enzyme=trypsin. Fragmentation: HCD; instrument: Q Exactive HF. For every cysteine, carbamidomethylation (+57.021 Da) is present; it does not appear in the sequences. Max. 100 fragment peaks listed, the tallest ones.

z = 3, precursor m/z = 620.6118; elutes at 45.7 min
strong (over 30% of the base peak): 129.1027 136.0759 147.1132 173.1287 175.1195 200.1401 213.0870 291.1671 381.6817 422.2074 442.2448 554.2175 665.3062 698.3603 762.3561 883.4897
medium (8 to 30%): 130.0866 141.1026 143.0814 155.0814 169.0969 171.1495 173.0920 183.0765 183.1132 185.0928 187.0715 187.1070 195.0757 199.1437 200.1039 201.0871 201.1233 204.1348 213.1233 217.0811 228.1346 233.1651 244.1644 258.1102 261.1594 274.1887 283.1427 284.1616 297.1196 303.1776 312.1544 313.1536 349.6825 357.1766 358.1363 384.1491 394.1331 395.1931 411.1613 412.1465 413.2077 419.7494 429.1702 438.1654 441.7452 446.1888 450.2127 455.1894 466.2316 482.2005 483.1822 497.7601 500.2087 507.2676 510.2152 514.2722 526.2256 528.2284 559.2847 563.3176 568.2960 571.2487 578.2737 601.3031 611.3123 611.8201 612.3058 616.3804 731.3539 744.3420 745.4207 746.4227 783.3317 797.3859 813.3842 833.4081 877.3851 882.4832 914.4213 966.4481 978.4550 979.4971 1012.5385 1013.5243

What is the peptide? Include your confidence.
AAGNDAAPDVTDPSQM(+15.99)QR - near certain

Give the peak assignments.
175.1195: y1
303.1776: y2
450.2127: y3
578.2737: y4
665.3062: y5
762.3561: y6
381.6817: y6++
877.3851: y7
143.0814: b2
200.1039: b3
429.1702: b5
500.2087: b6
571.2487: b7
783.3317: b9
514.2722: y4-CH4SO
601.3031: y5-CH4SO
698.3603: y6-CH4SO
744.3420: y6-H2O
349.6825: y6-CH4SO++
813.3842: y7-CH4SO
297.1196: b4-NH3
411.1613: b5-H2O
412.1465: b5-NH3
482.2005: b6-H2O
483.1822: b6-NH3
554.2175: b7-NH3
258.1102: int. DAA
312.1544: int. PDV
313.1536: int. PSQ
358.1363: int. AGND
528.2284: int. PDVTD

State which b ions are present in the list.
b2, b3, b5, b6, b7 and b9.

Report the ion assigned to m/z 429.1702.
m/z 429.1702 = b5; the first 5 residues (AAGND), charge 1+.

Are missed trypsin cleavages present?
Missed cleavages: none.